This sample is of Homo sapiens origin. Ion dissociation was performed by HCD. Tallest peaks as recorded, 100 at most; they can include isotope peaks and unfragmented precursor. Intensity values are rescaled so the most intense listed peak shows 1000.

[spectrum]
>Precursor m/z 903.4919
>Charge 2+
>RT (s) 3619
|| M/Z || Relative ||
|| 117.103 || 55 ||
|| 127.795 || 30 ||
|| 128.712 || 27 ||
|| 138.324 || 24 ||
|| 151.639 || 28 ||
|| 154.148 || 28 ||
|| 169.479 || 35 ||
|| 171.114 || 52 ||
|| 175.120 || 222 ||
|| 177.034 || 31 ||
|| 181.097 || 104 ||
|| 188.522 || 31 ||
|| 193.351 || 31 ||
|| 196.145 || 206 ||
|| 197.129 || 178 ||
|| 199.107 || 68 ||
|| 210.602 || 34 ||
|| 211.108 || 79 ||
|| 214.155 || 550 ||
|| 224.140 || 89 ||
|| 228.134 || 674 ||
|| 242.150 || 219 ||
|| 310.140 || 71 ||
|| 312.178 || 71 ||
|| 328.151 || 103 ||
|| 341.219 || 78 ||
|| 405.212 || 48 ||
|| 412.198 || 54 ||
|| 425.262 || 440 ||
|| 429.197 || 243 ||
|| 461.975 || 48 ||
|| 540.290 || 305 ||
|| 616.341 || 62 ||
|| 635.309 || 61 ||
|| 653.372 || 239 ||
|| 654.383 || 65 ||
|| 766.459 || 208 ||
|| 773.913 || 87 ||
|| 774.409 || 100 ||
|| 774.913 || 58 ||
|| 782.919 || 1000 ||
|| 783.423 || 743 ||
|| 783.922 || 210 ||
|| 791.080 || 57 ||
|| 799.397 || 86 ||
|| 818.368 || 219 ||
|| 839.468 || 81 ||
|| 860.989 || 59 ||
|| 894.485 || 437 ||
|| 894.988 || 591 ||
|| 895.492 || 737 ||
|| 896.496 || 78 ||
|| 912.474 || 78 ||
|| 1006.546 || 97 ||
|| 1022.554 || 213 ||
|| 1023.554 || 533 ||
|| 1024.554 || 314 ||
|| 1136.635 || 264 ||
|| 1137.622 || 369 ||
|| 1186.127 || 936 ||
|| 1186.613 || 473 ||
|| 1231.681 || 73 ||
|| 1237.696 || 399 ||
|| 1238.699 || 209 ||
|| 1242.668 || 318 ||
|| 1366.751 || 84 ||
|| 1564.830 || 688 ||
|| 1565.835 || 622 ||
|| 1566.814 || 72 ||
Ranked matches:
1) QLPTETLQELLDLHR	near certain
Mods: none | Chemical formula: C79H132N22O26 | Explained intensity: 68% | Backbone bonds with an ion: 13 of 14 | Observed mass: 1804.969 Da
Interpreted peaks: 171.114 is internal PT-28, 175.120 is y1, 181.097 is internal PT-18, 199.107 is internal PT, 214.155 is a2, 224.140 is b2-18, 242.150 is b2, 310.140 is internal PTE-18, 312.178 is y2, 328.151 is internal PTE, 425.262 is y3, 429.197 is internal PTET, 540.290 is y4, 653.372 is y5, 766.459 is y6, 773.913 is y13-18^2, 774.409 is y13-17^2, 774.913 is y13-17^2+i, 782.919 is y13^2, 783.423 is y13^2+i, 783.922 is y13^2+2i, 839.468 is y14^2, 894.485 is p-18^2, 894.988 is p-17^2, 895.492 is y7, 896.496 is y7+i, 1006.546 is y8-17, 1023.554 is y8, 1024.554 is y8+i, 1136.635 is y9, 1237.696 is y10, 1238.699 is y10+i, 1366.751 is y11, 1564.830 is y13, 1565.835 is y13+i